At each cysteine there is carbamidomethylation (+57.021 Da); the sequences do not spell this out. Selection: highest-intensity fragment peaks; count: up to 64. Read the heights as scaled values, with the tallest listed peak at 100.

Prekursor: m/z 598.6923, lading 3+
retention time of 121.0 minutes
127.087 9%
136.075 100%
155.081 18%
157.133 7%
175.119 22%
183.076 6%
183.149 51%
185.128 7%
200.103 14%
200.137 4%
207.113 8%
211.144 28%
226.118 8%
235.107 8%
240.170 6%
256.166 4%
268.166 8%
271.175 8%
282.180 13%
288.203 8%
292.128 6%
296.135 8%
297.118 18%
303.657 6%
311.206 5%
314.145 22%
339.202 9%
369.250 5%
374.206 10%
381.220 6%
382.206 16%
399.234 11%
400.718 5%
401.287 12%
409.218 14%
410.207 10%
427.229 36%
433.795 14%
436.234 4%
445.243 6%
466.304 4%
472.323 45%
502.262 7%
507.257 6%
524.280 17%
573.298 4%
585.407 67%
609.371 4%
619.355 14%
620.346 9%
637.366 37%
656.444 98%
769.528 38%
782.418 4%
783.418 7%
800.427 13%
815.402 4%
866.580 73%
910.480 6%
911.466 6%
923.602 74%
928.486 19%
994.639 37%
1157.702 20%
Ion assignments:
int(GP-28): 127.087
Imm-Y: 136.075
int(GP): 155.081
int(LA-28): 157.133
y1: 175.119
b2-17: 183.076
int(IP-28): 183.149
int(LA): 185.128
b2: 200.103
int(YA-28): 207.113
int(IP): 211.144
int(AGP): 226.118
int(YA): 235.107
int(ALA): 256.166
int(GPL): 268.166
y2-17: 271.175
int(PLA): 282.180
y2: 288.203
int(YAG): 292.128
b3-18: 296.135
b3-17: 297.118
b3: 314.145
int(AGPL): 339.202
int(LALA): 369.250
int(PIY): 374.206
a4: 399.234
y3: 401.287
b4-18: 409.218
b4-17: 410.207
b4: 427.229
y8^2: 433.795
int(PIYA): 445.243
int(PLALA): 466.304
y4: 472.323
int(PIYAG): 502.262
b5-17: 507.257
b5: 524.280
y5: 585.407
a6: 609.371
b6-18: 619.355
b6: 637.366
y6: 656.444
y7: 769.528
b7-18: 782.418
b7: 800.427
y8: 866.580
b9-18: 910.480
b9-17: 911.466
y9: 923.602
b9: 928.486
y10: 994.639
y11: 1157.702
Call: QANIPIYAGPLALALIR
Posterior probability: 0.99
Alternative assignments: -
Modified residues: none; Chemical formula: C84H140N22O21; Calculated monoisotopic mass: 1793.0563 Da; Source protein: Ribonuclease J (rnj, A0AAX1K145); Residues: 91-107; Residues whose order the peaks leave open: Q1-A2

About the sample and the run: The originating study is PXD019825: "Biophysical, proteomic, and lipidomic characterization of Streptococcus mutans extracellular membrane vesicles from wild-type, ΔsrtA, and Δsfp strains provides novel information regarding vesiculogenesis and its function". Taxon: Streptococcus mutans serotype C. Recorded for this sample: material: cytoplasmic membrane; medium: Terleckyj defined medium; genotype: wild type. Cleavage enzyme: trypsin. The instrument used was Q Exactive HF.